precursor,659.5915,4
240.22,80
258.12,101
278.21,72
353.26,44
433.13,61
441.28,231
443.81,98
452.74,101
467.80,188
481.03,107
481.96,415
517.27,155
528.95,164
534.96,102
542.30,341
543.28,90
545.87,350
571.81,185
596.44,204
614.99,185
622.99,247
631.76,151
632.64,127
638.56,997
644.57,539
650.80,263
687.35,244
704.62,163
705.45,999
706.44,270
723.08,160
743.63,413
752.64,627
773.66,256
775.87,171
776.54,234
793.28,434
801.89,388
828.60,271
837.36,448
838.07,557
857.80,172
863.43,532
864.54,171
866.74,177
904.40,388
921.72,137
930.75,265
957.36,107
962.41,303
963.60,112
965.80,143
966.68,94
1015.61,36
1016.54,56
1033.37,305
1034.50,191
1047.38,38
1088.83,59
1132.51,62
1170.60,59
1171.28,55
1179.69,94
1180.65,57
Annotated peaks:
278.21: y(2)+
353.26: y(5)++
441.28: y(3)+
452.74: y(7)++
481.96: b(9)++
517.27: y(8)++
542.30: y(4)+
543.28: y(4)+ M+1
545.87: b(10)++
596.44: b(11)++
622.99: b(12)-H2O++
631.76: b(12)++
705.45: y(5)+
706.44: y(5)+ M+1
723.08: y(12)++
743.63: b(14)-H2O++
752.64: b(14)++
773.66: y(13)++
776.54: y(6)+
801.89: b(15)++
828.60: y(14)-H2O++
837.36: y(14)++
863.43: b(8)+
864.54: b(8)+ M+1
866.74: b(16)++
904.40: y(7)+
921.72: b(17)-H2O++
930.75: b(17)++
962.41: b(9)+
963.60: b(9)+ M+1
1015.61: y(8)-H2O+
1016.54: y(8)-NH3+
1033.37: y(8)+
1034.50: y(8)+ M+1
1047.38: b(19)++
1132.51: y(9)+
1170.60: b(21)-H2O++
1179.69: b(21)++
Possible identities:
1) N[Deamidated]GVHIIDLVQTAQLVEQAYTYMK	0.85
Mods: deamidation on N1 | Calculated monoisotopic mass: 2634.3363 Da | Precursor mass error: +0.2 ppm | Bond coverage: 13 of 22 | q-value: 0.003

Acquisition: The study's record names Synechococcus sp. and Picosynechococcus sp. PCC 7002. The sample: strain: PCC 7002; material: cells; medium: A+ medium, 37 °C, continuous light; treatment: biotin-phenol 2.5 mM 30 min then H2O2 10 mM 1 min (APEX2 labelling); extract: streptavidin enrichment of biotinylated proteins, on-bead trypsin digest. Digestion was done with trypsin. The instrument was Q Exactive HF-X. Fragment masses are of low resolution, good to about 0.5 m/z.